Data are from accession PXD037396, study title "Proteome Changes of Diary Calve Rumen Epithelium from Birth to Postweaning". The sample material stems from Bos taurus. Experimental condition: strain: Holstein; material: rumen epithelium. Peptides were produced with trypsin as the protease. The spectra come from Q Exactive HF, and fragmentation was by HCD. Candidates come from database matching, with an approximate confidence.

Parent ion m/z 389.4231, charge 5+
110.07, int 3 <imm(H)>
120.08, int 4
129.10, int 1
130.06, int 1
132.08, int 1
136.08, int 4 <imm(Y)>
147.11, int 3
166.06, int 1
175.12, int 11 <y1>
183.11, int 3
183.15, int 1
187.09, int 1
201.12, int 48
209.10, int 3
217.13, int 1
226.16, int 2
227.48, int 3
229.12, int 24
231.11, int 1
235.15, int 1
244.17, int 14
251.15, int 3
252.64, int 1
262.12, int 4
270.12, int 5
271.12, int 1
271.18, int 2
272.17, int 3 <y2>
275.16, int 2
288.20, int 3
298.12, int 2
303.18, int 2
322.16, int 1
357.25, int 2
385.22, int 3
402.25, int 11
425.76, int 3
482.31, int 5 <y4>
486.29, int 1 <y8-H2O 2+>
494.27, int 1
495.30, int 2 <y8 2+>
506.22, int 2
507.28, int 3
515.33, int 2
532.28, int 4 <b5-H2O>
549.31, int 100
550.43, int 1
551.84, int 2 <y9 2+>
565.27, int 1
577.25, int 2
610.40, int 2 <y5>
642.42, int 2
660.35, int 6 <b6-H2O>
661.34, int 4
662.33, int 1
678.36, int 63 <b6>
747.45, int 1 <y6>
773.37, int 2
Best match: ILHGEQYLELHKPIPR
Estimated confidence: secure
Also possible: n/a
PTMs: none
Monoisotopic mass: 1942.0789 Da
Error: +0.1 ppm
Explained intensity: 28%
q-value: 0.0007
Stretches of unproven order: I1-Q6, E9-L10, P13-I14